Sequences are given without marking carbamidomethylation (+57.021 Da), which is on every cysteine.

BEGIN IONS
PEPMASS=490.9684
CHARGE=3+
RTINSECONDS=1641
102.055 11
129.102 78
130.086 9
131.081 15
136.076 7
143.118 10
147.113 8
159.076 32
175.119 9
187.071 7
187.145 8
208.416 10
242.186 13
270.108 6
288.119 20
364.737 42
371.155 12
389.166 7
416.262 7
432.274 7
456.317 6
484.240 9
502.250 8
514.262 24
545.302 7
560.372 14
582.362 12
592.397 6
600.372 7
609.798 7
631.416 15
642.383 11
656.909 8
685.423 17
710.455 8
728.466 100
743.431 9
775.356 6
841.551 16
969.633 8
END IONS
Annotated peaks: Imm-E = 102.06, y1-H2O = 129.10, y1-NH3 = 130.09, a2 = 131.08, y1 = 147.11, b2 = 159.08, int(GE) = 187.07, int(IK) = 242.19, b3-H2O = 270.11, b3 = 288.12, y7^2 = 364.74, b4-H2O = 371.16, b4 = 389.17, int(TIKI) = 456.32, b5-H2O = 484.24, b5 = 502.25, y5 = 560.37, int(PAAK[Methyl]TV) = 582.36, y11^2 = 592.40, y6 = 631.42, y12^2 = 656.91, y13^2 = 685.42, y7-H2O = 710.46, y7 = 728.47, b7 = 743.43, y8 = 841.55, y9 = 969.63
Possible identities: {"TGETIKIPAAK[Methyl]TVK": "85%"}
Share of listed intensity explained: 81%; Protein match: Bacterial DNA-binding family protein (hupB, A0A081V8L5); Location: 65-78; Order taken from the database: A10-V13

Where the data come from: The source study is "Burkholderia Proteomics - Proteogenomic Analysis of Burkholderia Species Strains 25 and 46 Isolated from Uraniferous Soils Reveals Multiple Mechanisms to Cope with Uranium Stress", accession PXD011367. The origin of the sample is Burkholderia sp. H5.7(2011). The sample: strain: SRS-46; genome: SAMN08567954; material: cells; treatment: untreated (no uranium); dose: 0 µM uranium; time: 1 day; medium: 4 M medium with 0.04% yeast extract. Protein cleavage by trypsin. Acquisition instrument: Q Exactive.